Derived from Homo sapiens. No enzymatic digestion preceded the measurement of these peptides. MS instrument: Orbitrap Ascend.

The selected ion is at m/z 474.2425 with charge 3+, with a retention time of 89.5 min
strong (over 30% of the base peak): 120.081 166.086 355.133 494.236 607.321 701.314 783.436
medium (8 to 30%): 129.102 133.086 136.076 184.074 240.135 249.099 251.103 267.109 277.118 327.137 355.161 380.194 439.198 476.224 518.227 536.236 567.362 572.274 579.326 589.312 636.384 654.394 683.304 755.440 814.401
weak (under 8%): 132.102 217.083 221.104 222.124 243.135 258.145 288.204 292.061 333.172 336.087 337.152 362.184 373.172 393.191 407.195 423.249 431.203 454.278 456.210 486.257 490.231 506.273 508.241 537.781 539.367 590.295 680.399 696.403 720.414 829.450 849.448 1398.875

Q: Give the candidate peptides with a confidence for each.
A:
1) EHLNLLEKDYF: 0.99

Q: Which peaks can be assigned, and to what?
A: {"y1": 166.086, "y4": 572.274, "y5": 701.314, "y6": 814.401, "b2": 267.109, "b3": 380.194, "b4": 494.236, "b5": 607.321, "b7": 849.448, "y5-H2O": 683.304, "b2-H2O": 249.099, "b3-H2O": 362.184, "b4-H2O": 476.224, "b5-H2O": 589.312, "b5-NH3": 590.295, "b9-H2O++": 537.781, "a5": 579.326, "internal EK-H2O": 240.135, "internal LE": 243.135, "internal EK": 258.145, "internal EKD-H2O": 355.161, "internal EKD": 373.172, "internal KDY": 407.195, "internal LEKD": 486.257, "internal EKDY": 536.236, "immonium F": 120.081, "immonium Y": 136.076}